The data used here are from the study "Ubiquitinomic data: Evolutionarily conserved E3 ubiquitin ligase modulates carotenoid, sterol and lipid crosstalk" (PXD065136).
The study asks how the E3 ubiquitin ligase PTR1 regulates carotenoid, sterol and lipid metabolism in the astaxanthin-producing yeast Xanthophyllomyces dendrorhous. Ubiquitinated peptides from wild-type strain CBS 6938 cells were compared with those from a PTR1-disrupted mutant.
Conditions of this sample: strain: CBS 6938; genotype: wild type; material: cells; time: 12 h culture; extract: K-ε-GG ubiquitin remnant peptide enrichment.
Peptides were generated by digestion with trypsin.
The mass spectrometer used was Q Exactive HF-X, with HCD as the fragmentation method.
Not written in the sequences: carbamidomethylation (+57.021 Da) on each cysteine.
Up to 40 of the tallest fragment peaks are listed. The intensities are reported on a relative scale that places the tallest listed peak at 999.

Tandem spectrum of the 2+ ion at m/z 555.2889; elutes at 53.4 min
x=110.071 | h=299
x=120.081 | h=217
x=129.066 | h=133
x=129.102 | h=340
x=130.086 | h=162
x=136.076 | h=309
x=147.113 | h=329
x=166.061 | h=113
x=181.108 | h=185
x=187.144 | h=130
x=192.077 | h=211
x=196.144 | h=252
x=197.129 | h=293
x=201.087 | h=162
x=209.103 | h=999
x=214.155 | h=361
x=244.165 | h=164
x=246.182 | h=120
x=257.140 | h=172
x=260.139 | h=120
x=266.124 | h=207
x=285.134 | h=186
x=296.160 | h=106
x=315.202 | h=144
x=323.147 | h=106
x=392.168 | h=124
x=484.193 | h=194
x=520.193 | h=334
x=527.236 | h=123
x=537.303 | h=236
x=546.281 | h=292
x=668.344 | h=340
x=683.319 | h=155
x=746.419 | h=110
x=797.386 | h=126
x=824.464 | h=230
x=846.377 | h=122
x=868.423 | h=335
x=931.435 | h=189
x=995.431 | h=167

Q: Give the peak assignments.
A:
147.113 → y1 +K
246.182 → y2 +V
537.303 → y5 +GAY
668.344 → y6 +M
797.386 → y7 +E
868.423 → y8 +A
129.102 → y1-H2O
130.086 → y1-NH3
296.160 → b3-NH3
683.319 → b7-H2O
846.377 → b8-H2O
214.155 → a2
546.281 → prec-H2O++
136.076 → Y immonium

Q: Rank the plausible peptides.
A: QIAEMGAYVK, 0.99